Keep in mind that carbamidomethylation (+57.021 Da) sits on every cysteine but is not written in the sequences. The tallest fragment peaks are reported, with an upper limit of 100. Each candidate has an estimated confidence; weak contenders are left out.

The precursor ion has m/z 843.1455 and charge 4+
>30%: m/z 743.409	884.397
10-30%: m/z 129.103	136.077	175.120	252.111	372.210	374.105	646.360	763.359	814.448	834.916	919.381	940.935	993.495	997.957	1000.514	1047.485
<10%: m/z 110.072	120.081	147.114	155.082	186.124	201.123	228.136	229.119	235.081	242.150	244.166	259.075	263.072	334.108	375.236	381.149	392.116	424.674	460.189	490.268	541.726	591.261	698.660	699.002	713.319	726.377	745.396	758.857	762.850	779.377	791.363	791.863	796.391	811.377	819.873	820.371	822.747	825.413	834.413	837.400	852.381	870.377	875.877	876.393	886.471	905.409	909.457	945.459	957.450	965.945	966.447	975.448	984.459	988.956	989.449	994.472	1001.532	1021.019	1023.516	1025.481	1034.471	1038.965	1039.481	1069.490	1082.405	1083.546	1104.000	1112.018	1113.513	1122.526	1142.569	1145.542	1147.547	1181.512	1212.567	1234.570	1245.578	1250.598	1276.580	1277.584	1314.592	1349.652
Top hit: NHEEEM[Oxidation]NALRGQVGGEINVEM[Oxidation]DAAPGVDLSR
P(correct): 99%
Other candidates: none close
Modifications: oxidation on M6 and oxidation on M21
Monoisotopic mass: 3368.5361 Da
Error: +5.0 ppm
Protein match: Keratin, type I cytoskeletal 17 (KRT17, Q04695)
Organism: Homo sapiens
Observed mass: 3368.553 Da
Residues whose order the peaks leave open: N1-H2, E4-Q12, D22-A23, G26-V27, L29-S30
Peak identities:
- Imm-H, 110.072
- internal PG, 155.082
- y1, 175.120
- internal LS, 201.123
- internal QV, 228.136
- internal VE, 229.119
- b2-NH3, 235.081
- b2, 252.111
- internal M[Oxidation]D, 263.072
- internal M[Oxidation]DA, 334.108
- y7²⁺, 372.210
- internal EM[Oxidation]D-H2O, 374.105
- y3, 375.236
- b3, 381.149
- internal EM[Oxidation]D, 392.116
- y4, 490.268
- y6, 646.360
- b19³⁺, 698.660
- b12²⁺, 713.319
- y7-NH3, 726.377
- y7, 743.409
- b13²⁺, 762.850
- b13²⁺ isotope, 763.359
- b14²⁺, 791.363
- b14²⁺ isotope, 791.863
- y8, 814.448
- b15²⁺, 819.873
- b15²⁺ isotope, 820.371
- b16-NH3²⁺, 875.877
- b24³⁺, 876.393
- b16²⁺, 884.397
- b17²⁺, 940.935
- b18-H2O²⁺, 988.956
- b18-NH3²⁺, 989.449
- b18²⁺, 997.957
- y10, 1000.514
- b19²⁺, 1047.485
- y11-CH4SO, 1083.546
- b20²⁺, 1112.018
- y11, 1147.547
- y12, 1276.580
- y12 isotope, 1277.584

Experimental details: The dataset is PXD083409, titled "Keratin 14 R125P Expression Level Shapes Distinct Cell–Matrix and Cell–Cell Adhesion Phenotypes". Taxonomy: Homo sapiens. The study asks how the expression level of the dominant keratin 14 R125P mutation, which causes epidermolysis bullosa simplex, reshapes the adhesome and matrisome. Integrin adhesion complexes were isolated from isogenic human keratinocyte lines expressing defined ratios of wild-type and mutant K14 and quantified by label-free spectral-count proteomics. The sample: material: integrin adhesion complexes from keratinocytes; time: 72 h culture; extract: DTBP-crosslinked integrin adhesion complex isolation, in-gel trypsin digestion. Protein digestion was performed with trypsin. MS/MS acquired on Q Exactive HF.